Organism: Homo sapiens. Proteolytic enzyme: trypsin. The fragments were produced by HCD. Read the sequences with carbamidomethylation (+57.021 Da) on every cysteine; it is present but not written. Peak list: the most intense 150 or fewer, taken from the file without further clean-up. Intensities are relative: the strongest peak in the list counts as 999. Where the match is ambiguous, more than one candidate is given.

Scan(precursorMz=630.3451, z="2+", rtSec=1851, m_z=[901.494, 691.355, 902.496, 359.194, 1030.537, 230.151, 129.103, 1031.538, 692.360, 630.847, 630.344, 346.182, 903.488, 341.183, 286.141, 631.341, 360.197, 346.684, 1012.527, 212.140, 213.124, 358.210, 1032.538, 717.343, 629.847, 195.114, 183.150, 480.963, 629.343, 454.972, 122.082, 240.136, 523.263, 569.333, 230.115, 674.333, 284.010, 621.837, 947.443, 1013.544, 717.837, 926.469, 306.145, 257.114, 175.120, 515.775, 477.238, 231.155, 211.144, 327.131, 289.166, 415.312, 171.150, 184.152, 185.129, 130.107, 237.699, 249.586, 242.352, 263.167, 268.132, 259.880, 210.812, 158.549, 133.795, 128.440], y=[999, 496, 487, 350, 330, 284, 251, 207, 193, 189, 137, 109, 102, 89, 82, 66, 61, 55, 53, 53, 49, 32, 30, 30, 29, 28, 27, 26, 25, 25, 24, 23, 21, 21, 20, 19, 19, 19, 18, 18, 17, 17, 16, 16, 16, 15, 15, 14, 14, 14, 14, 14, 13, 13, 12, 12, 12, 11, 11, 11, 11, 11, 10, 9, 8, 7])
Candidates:
- TKQ[+0.9840]PIPAAYNR - 0.99
PTMs: deamidation on Q3
Chemical formula: C56H90N16O17
Precursor error: +6.9 ppm
Intensity explained: 80%
Bonds covered: 6 of 10
From protein: Parafibromin (CDC73, Q6P1J9)
Precursor neutral mass: 1258.676 Da
Stretches of unproven order: T1-K2, P4-I5, P6-A7, A8-Y9
Fragment ions:
| m/z | ion |
|---|---|
| 175.120 | y1+ |
| 183.150 | PI-CO internal |
| 211.144 | PI internal |
| 212.140 | b2-H2O+ |
| 213.124 | b2-NH3+ |
| 230.151 | b2+ |
| 231.155 | b2+ isotope |
| 240.136 | PAA internal |
| 289.166 | y2+ |
| 306.145 | AAY internal |
| 341.183 | b3-H2O+ |
| 346.182 | y6++ |
| 346.684 | y6++ isotope |
| 359.194 | b3+ |
| 360.197 | b3+ isotope |
| 515.775 | y9++ |
| 523.263 | y4+ |
| 569.333 | b5+ |
| 621.837 | parent-NH3++ |
| 630.344 | parent++ |
| 630.847 | parent++ isotope |
| 674.333 | y6-NH3+ |
| 691.355 | y6+ |
| 692.360 | y6+ isotope |
| 901.494 | y8+ |
| 902.496 | y8+ isotope |
| 1030.537 | y9+ |
| 1031.538 | y9+ isotope |
| 1032.538 | y9+ 2nd isotope |